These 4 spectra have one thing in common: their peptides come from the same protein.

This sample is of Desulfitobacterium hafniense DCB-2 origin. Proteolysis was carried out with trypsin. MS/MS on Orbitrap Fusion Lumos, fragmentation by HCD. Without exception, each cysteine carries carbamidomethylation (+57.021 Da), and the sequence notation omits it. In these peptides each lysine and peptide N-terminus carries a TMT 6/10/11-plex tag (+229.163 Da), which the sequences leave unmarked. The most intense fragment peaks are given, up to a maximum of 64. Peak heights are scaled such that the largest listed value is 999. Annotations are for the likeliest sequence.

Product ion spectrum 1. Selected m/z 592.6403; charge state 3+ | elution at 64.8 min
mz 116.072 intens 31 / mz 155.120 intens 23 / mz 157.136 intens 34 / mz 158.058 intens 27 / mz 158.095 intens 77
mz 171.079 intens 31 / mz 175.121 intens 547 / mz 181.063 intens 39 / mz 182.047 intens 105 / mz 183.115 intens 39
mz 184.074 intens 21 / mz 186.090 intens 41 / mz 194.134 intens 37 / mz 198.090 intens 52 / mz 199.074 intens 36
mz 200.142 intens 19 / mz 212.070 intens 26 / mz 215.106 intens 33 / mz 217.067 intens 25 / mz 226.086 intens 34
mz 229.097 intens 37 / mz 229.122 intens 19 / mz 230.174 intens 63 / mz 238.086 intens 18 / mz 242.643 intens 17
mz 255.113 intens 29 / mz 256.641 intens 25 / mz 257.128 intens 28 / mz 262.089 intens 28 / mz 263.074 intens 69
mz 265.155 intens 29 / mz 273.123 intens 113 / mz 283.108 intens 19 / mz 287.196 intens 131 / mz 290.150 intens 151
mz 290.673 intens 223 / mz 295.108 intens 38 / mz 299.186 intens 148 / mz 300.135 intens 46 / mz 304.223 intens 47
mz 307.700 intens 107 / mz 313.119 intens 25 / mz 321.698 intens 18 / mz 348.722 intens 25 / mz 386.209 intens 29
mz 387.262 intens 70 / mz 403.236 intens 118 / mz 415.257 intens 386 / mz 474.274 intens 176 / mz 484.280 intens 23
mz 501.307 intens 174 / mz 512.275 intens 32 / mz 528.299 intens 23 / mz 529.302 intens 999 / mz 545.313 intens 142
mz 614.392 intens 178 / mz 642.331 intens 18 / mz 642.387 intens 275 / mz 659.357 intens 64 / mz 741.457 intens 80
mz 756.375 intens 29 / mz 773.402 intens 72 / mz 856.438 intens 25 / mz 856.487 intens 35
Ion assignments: 175.121 = y1, 290.150 = y2, 403.236 = y3, 474.274 = y4, 545.313 = y5, 659.357 = y6, 773.402 = y7, 287.196 = b1, 415.257 = b2, 529.302 = b3, 642.387 = b4, 741.457 = b5, 856.487 = b6, 158.095 = y1-NH3, 273.123 = y2-NH3, 386.209 = y3-NH3, 642.331 = y6-NH3, 756.375 = y7-NH3, 856.438 = y8-CH4SO, 512.275 = b3-NH3, 387.262 = a2, 501.307 = a3, 614.392 = a4, 186.090 = internal-NA, 215.106 = internal-VD, 229.097 = internal-NN, 229.122 = internal-ID, 257.128 = internal-NAA, 262.089 = internal-M(ox)N, 263.074 = internal-DM(ox), 300.135 = internal-NNA, 230.174 = intact tag
Proposed peptides:
* GQNIVDM(ox)NNAAIDR | 99%

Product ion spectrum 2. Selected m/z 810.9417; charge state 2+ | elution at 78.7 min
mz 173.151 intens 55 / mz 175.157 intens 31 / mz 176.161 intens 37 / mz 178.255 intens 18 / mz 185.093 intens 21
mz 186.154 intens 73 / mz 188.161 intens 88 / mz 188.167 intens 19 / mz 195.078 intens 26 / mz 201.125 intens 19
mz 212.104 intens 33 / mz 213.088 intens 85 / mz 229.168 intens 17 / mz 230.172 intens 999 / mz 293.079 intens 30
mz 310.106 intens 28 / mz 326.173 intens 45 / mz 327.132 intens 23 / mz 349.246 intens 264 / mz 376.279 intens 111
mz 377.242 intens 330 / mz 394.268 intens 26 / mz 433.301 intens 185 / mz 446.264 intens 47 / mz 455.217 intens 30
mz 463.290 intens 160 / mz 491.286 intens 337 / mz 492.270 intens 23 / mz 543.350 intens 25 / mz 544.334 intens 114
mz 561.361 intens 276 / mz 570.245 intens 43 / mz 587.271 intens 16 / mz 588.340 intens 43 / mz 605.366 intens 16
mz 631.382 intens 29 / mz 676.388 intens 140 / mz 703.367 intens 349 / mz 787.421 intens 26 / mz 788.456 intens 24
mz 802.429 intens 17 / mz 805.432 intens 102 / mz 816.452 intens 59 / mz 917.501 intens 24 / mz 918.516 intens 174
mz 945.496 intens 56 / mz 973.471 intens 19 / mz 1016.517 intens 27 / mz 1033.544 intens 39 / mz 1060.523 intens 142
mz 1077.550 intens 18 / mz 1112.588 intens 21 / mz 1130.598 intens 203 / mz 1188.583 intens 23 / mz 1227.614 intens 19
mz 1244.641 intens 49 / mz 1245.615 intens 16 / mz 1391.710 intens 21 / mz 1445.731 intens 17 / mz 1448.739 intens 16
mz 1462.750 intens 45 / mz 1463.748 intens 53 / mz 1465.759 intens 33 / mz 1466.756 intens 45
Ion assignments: 376.279 = y1, 433.301 = y2, 561.361 = y3, 676.388 = y4, 805.432 = y5, 918.516 = y6, 1033.544 = y7, 1130.598 = y8, 1244.641 = y9, 377.242 = b1, 491.286 = b2, 588.340 = b3, 703.367 = b4, 816.452 = b5, 945.496 = b6, 1060.523 = b7, 1188.583 = b8, 1245.615 = b9, 543.350 = y3-H2O, 544.334 = y3-NH3, 787.421 = y5-H2O, 1016.517 = y7-NH3, 1112.588 = y8-H2O, 1227.614 = y9-NH3, 349.246 = a1, 463.290 = a2, 788.456 = a5, 917.501 = a6, 802.429 = precursor-NH3++, 185.093 = internal-PD-CO, 212.104 = internal-NP, 213.088 = internal-PD, 326.173 = internal-PDL, 327.132 = internal-NPD, 455.217 = internal-PDLE, 570.245 = internal-PDLED, 230.172 = intact tag
Proposed peptides:
* FNPDLEDQGK | 99%

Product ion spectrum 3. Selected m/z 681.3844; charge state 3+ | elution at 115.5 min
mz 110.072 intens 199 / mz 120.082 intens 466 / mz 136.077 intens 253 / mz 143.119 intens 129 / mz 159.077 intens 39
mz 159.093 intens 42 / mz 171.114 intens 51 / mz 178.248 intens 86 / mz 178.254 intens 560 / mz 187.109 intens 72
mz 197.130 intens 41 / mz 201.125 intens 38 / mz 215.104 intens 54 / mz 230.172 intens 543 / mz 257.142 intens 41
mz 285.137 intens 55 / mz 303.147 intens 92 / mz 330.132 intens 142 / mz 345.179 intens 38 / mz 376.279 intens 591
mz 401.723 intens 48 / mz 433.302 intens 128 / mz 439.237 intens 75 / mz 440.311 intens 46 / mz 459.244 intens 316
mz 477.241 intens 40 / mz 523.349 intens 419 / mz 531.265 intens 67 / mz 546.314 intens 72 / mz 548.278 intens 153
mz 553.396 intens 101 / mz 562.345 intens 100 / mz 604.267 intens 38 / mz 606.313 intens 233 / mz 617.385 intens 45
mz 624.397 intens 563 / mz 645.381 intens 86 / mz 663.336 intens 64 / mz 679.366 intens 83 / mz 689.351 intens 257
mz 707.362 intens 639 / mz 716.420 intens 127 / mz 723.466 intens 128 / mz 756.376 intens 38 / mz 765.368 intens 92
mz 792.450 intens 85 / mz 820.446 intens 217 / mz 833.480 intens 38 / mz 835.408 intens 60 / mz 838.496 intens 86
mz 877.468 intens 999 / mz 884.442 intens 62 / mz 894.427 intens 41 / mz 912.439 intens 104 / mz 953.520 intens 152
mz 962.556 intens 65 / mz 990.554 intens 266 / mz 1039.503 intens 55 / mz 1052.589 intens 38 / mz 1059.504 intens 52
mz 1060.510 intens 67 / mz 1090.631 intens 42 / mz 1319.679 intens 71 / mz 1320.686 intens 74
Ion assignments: 376.279 = y1, 523.349 = y2, 624.397 = y3, 723.466 = y4, 838.496 = y5, 953.520 = y6, 1052.589 = y7, 792.450 = y12++, 459.244 = b2, 606.313 = b3, 707.362 = b4, 820.446 = b5, 877.468 = b6, 990.554 = b7, 1319.679 = b10, 689.351 = b4-H2O, 679.366 = a4, 962.556 = a7, 143.119 = internal-IG-CO, 171.114 = internal-IG, 187.109 = internal-VD-CO, 201.125 = internal-VT, 215.104 = internal-VD, 330.132 = internal-VDD, 477.241 = internal-DFTI, 120.082 = immonium F, 230.172 = intact tag, 1320.686 = b10 M+1
Proposed peptides:
* NDFTIGIVDDVTFK | 99%

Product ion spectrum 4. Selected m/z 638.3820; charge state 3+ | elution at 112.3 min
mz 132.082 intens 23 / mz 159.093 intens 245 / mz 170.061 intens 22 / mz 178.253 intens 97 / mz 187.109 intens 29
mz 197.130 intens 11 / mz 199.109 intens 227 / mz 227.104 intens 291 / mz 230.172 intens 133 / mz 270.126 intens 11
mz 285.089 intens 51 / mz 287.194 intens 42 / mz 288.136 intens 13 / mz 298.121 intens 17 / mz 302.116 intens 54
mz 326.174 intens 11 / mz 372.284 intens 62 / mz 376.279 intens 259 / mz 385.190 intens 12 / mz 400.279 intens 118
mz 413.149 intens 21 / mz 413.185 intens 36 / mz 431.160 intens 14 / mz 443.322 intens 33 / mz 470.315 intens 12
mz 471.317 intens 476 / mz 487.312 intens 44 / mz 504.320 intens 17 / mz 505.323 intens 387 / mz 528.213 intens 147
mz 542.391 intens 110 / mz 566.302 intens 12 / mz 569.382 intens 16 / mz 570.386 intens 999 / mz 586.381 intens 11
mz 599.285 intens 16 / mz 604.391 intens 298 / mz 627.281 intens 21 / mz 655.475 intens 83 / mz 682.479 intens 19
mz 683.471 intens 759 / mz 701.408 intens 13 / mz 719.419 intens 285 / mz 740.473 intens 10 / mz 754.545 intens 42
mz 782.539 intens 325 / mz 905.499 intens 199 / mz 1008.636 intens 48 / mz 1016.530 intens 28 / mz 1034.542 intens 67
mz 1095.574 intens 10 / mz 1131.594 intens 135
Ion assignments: 376.279 = y1, 505.323 = y2, 604.391 = y3, 719.419 = y4, 905.499 = y5, 1034.542 = y6, 1131.594 = y7, 566.302 = y7++, 287.194 = b1, 400.279 = b2, 471.317 = b3, 570.386 = b4, 683.471 = b5, 782.539 = b6, 1008.636 = b8, 487.312 = y2-H2O, 586.381 = y3-H2O, 701.408 = y4-H2O, 1016.530 = y6-H2O, 372.284 = a2, 443.322 = a3, 542.391 = a4, 655.475 = a5, 754.545 = a6, 197.130 = internal-VP, 199.109 = internal-PE-CO, 227.104 = internal-PE, 302.116 = internal-WD, 326.174 = internal-VPE, 413.149 = internal-EWD-H2O, 413.185 = internal-PEW, 431.160 = internal-EWD, 528.213 = internal-PEWD, 627.281 = internal-PEWDV, 159.093 = immonium W, 230.172 = intact tag
Proposed peptides:
* GIAVIVPEWDVEK | 99%

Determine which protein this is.
Pyruvate:ferredoxin oxidoreductase (Dhaf_0054, B8FY18).

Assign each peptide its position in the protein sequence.
NDFTIGIVDDVTFK (387-400), GQNIVDMNNAAIDR (592-605), GIAVIVPEWDVEK (678-690), FNPDLEDQGK (1105-1114).

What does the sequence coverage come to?
They account for 51 of the protein's 1176 residues (4%).